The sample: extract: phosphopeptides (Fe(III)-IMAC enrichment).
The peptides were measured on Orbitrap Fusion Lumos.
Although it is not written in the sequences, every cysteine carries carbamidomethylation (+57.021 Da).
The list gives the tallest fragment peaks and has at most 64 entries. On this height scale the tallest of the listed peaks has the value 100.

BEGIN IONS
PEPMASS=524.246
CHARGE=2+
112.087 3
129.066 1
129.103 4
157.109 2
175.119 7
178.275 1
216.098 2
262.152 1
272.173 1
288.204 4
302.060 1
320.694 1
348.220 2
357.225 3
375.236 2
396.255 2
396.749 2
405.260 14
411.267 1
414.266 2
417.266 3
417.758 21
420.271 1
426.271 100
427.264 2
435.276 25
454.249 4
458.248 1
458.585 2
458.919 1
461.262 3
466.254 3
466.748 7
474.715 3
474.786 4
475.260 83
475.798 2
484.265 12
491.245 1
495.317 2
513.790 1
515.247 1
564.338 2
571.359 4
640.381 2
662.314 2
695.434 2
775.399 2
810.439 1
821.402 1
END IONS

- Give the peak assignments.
  475.260 [precursor-H3PO4++]; 175.119 [y1+]; 288.204 [y2+]; 112.087 [imm. R-NH3]; 357.225 [y3-H3PO4+]; 662.314 [b5-H3PO4+]; 157.109 [y1-H2O+]; 495.317 [b4-H3PO4+]; 775.399 [b6-H3PO4+]; 515.247 [precursor-H2O++]

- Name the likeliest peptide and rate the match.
  1. RIS[Phospho]RS[Phospho]IR | secure, 99%

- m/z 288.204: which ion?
  At m/z 288.204 the ion is y2+, which denotes the last 2 residues (IR), charge 1+.

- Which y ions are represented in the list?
  y1 and y2.